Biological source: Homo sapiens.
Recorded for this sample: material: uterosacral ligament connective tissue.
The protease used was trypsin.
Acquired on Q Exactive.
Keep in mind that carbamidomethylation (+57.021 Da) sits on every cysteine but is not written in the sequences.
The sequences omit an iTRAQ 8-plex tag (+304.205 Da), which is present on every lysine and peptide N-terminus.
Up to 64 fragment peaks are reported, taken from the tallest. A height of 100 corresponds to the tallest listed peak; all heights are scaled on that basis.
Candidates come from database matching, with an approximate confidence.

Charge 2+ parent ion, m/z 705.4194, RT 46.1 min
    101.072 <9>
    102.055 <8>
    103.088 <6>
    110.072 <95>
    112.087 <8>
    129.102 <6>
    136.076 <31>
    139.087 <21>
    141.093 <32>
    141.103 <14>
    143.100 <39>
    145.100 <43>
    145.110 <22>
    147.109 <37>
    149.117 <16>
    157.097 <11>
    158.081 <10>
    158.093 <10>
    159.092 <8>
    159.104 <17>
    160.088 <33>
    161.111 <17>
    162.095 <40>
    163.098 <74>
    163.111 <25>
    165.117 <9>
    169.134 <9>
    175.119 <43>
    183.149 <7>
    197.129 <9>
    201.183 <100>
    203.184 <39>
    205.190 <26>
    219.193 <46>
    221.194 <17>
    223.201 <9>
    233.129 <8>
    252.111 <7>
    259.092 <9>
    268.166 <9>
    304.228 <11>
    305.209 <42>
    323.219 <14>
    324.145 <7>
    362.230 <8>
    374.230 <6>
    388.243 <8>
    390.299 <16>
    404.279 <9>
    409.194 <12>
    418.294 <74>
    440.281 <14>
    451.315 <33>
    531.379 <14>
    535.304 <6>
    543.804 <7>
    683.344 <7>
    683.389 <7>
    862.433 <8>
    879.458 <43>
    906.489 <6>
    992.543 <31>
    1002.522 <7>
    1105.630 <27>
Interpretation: ILPVAWHNR
Probability: 0.98
Modified residues: only the fixed ones; Bonds covered: 4 of 8; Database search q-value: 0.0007; Source protein: Lactadherin (MFGE8, Q08431); Position in protein: 369-377; Observed mass: 1408.824 Da; Residues the ladder does not order: P3-V4, A5-N8
Assigned peaks:
immonium H	110.072
immonium R-NH3	112.087
y(1)-NH3	158.093
immonium W	159.092
y(1)	175.119
int. PVA	268.166
a(1)	390.299
y(3)-NH3	409.194
b(1)	418.294
b(2)	531.379
y(5)	683.344
y(7)-NH3	862.433
y(7)	879.458
y(8)	992.543